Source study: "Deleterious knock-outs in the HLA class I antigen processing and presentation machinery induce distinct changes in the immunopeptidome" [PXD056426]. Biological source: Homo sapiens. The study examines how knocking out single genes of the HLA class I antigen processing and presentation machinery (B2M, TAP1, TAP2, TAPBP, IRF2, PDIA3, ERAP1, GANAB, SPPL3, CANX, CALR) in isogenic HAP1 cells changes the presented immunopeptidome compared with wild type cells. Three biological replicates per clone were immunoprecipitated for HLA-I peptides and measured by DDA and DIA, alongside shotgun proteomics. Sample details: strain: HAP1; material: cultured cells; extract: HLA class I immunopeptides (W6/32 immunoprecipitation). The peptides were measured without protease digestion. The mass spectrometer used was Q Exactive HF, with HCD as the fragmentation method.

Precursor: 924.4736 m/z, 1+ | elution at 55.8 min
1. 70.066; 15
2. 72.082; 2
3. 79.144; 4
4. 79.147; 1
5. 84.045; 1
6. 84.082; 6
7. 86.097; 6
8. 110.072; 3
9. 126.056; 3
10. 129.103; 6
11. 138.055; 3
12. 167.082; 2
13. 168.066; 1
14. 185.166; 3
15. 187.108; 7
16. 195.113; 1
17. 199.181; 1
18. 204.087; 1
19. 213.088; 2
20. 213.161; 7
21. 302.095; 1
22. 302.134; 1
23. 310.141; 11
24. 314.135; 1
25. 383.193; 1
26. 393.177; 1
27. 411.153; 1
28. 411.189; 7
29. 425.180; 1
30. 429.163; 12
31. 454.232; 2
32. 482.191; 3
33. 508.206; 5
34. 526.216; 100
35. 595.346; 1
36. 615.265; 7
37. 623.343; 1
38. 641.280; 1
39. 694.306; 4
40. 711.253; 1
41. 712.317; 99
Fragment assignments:
y2 187.11
y3 302.13
y6 615.27
y7 712.32
b2 213.16
b6 623.34
y7-H2O 694.31
a2 185.17
a6 595.35
PP internal 195.11
PD internal 213.09
PPD internal 310.14
PDT internal 314.14
PPDT internal 411.19
PDTD internal 429.16
PPDTD internal 526.22
immonium P 70.07
immonium V 72.08
immonium L/I 86.10
Sequence: VLPPDTDPA 98%
Chemical formula: C41H65N9O15
Theoretical neutral mass: 923.4600 Da
Mass error: +6.8 ppm
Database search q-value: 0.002
Source protein: Nicotinate phosphoribosyltransferase (NAPRT, Q6XQN6)
Organism: Homo sapiens
Measured neutral mass: 923.466 Da